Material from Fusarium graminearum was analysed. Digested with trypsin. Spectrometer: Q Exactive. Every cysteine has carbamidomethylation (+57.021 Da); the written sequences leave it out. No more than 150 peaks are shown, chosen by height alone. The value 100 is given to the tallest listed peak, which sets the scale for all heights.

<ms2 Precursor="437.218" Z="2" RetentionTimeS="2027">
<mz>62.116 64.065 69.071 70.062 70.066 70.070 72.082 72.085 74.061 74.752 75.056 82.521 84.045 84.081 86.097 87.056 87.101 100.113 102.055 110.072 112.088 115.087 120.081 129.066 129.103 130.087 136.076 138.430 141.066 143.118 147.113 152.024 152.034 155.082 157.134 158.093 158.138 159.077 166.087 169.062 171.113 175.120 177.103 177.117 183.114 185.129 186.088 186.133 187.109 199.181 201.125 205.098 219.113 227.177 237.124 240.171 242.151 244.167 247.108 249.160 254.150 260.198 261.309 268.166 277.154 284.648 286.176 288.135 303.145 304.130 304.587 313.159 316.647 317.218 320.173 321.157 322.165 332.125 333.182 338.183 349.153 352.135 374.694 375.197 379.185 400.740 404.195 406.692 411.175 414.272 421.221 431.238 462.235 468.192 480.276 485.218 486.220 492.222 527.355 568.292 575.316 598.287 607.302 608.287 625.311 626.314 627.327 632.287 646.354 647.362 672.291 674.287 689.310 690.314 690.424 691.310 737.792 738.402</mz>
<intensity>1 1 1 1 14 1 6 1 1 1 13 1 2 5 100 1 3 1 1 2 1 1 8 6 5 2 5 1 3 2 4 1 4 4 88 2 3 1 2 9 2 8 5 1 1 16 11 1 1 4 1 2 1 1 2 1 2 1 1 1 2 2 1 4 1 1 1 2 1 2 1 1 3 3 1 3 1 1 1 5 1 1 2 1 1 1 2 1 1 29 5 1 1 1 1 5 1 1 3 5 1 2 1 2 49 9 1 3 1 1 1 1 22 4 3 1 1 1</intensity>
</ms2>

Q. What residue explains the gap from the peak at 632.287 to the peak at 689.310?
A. The distance between the peaks is 57.023, which fits the residue mass of glycine (G), 57.021.

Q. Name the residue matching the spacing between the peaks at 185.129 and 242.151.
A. The residue mass of glycine (G) is 57.021, which matches the gap of 57.022.

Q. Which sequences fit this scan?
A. ALGFM(ox)YR - 99%

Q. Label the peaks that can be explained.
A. 86.097: imm L/I; 87.101: imm L/I isotope; 112.088: imm R-NH3; 120.081: imm F; 136.076: imm Y; 143.118: int LG-CO; 157.134: a2+; 158.093: y1-NH3+; 158.138: a2+ isotope; 171.113: int LG; 175.120: y1+; 177.103: int GF-CO; 185.129: b2+; 186.133: b2+ isotope; 205.098: int GF; 242.151: b3+; 284.648: y4-CH4SO++; 316.647: y4++; 320.173: y2-H2O+; 321.157: y2-NH3+; 338.183: y2+; 352.135: int GFM(ox); 421.221: y3-CH4SO+; 468.192: y3-NH3+; 485.218: y3+; 486.220: y3+ isotope; 568.292: y4-CH4SO+; 625.311: y5-CH4SO+; 626.314: y5-CH4SO+ isotope; 632.287: y4+; 689.310: y5+; 690.314: y5+ isotope

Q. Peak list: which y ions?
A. y1, y2, y3, y4 and y5.

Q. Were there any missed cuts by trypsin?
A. Missed cleavages: none.